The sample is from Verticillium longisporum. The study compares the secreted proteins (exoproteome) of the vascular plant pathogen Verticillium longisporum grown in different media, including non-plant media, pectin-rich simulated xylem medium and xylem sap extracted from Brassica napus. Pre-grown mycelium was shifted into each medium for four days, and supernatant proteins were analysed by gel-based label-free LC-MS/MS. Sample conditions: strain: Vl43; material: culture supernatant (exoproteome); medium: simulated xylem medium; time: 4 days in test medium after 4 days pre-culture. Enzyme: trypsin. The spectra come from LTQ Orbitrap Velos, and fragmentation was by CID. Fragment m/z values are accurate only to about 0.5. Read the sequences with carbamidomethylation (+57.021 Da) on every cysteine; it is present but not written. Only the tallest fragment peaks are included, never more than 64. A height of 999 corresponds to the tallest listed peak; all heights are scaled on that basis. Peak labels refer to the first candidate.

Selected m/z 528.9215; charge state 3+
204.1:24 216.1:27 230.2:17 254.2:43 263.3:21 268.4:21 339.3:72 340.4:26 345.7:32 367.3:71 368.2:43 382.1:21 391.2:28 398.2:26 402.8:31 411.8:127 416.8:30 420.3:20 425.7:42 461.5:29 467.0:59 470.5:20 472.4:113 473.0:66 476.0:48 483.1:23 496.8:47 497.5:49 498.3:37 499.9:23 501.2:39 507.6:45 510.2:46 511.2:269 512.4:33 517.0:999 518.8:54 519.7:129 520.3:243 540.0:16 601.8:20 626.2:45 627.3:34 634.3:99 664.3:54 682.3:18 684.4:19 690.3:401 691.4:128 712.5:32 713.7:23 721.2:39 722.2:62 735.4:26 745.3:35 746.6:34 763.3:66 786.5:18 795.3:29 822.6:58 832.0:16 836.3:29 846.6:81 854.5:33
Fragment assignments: [(391.2, "y3 +TDR"), (634.3, "y5 +DQ"), (411.8, "y7++ +ST"), (216.1, "b2 +TN"), (517.0, "b5 +TVT"), (664.3, "b6 +F"), (763.3, "b7 +V")]
Ranked matches: {"TNTVTFVSTDQTDR": 0.99}
Formula: C65H105N19O27
Order taken from the database: T1-N2, T3-T5, S8-T9, D10-Q11, T12-R14